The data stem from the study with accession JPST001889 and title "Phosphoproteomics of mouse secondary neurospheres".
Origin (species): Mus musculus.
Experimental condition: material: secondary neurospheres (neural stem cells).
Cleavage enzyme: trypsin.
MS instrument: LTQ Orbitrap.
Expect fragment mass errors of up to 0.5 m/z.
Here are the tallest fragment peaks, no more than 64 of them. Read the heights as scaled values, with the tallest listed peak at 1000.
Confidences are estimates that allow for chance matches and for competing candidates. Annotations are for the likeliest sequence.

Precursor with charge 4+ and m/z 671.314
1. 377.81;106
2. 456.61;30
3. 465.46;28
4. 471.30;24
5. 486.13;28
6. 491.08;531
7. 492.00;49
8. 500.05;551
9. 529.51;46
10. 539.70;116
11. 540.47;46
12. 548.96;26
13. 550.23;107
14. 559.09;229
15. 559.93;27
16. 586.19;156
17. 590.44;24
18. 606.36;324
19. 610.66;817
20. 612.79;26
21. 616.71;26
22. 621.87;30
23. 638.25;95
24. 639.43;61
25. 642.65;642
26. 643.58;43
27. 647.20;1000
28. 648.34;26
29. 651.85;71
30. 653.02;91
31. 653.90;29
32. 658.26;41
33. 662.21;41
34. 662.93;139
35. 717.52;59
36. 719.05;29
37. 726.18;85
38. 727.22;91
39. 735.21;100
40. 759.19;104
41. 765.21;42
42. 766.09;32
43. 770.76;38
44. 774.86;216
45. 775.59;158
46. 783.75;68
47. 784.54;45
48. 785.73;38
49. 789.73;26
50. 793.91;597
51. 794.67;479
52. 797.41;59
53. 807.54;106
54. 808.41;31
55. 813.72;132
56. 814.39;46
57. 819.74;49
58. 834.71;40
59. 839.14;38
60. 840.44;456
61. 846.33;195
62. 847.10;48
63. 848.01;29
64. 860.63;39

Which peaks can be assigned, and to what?
642.65 y(5)+, 860.63 y(7)+, 559.09 y(9)++, 793.91 y(13)++, 726.18 b(11)++, 500.05 b(8)-H3PO4++, 612.79 b(10)-H3PO4++, 653.02 b(10)-H2O++, 735.21 b(12)-H3PO4++, 774.86 b(12)-H2O++, 813.72 y(19)+++ or b(20)-H3PO4+++, 647.20 precursor-H3PO4++++, 643.58 y(5)+ isotope

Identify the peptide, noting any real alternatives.
EDQRFPRS(+79.97)PEEDQQAFRPLEK 99%

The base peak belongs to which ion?
Peak m/z 647.20 -> precursor-H3PO4++++: the whole peptide after loss of phosphoric acid.

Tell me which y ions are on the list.
y5, y7, y9 and y13.

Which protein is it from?
Nestin (Nes, Q6P5H2), residues 681 to 701.